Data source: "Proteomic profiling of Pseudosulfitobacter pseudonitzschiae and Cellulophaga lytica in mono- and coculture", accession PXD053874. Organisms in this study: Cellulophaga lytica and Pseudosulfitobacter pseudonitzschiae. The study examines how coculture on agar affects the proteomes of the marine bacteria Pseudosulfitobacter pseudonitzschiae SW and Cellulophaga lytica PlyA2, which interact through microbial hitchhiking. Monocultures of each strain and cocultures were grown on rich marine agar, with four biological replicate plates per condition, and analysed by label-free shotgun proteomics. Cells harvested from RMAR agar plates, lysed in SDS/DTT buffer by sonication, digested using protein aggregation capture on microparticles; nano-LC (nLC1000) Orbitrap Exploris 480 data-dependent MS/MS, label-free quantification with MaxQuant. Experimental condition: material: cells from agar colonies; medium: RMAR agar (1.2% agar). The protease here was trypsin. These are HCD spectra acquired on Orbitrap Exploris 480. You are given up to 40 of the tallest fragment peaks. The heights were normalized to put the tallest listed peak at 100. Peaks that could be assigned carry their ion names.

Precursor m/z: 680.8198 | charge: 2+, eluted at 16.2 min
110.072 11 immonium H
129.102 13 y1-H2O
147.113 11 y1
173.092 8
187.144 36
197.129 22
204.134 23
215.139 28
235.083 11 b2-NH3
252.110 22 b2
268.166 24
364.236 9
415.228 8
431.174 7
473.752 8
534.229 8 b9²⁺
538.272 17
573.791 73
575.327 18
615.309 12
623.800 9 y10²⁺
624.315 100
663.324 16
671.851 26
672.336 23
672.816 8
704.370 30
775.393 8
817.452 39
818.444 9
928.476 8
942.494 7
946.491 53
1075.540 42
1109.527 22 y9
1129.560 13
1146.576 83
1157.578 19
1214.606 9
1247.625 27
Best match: NHYESEIGHFK 90%
Modified residues: none; Elemental formula: C61H85N17O19; Monoisotopic mass: 1359.6208 Da; Share of listed intensity explained: 11%; Bond coverage: 4 of 10; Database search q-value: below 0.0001; Taxon: Cellulophaga lytica; Observed mass: 1359.625 Da
Apparently also in the isolation window: ITAEELERSQGK, 2+, precursor 680.86. Ions: y2 204.134, b2 215.139, y5 575.327, y6 704.370, y7 817.452, b8 942.494, y8 946.491, y9 1075.540, y10 1146.576, b10 1157.578, b11 1214.606, y11 1247.625